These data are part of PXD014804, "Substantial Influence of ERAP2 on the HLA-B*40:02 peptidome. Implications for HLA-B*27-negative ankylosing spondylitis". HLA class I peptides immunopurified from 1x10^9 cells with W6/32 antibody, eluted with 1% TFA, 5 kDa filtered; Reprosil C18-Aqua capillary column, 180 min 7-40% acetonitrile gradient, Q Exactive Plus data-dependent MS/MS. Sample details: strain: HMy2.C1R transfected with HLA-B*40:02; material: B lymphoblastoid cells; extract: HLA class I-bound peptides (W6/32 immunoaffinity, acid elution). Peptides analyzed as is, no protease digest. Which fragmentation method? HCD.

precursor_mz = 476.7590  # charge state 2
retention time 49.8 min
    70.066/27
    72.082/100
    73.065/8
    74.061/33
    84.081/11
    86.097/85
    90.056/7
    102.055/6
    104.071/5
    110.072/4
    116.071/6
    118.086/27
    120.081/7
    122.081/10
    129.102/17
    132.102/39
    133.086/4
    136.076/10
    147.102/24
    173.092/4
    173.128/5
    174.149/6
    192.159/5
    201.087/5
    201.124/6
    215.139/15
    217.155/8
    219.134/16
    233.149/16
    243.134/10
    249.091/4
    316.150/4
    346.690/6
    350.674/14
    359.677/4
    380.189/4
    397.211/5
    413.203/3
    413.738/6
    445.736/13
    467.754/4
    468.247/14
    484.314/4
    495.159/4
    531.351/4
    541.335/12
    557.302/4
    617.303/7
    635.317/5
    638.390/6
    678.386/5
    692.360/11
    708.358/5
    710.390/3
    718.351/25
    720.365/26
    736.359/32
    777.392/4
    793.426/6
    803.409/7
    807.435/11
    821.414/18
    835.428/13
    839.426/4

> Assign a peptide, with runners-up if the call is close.
LERTGYTL
How sure: 95%

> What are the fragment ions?
m/z 74.061: T immonium
m/z 86.097: L/I immonium
m/z 102.055: E immonium
m/z 132.102: y1
m/z 136.076: Y immonium
m/z 215.139: a2
m/z 233.149: y2
m/z 243.134: b2
m/z 346.690: y6-H2O^2
m/z 467.754: precursor-H2O^2
m/z 468.247: precursor-NH3^2
m/z 557.302: b5
m/z 710.390: y6
m/z 720.365: b6
m/z 803.409: b7-H2O
m/z 821.414: b7
m/z 839.426: y7

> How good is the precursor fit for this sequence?
+0.9 ppm, based on a calculated m/z of 476.7585.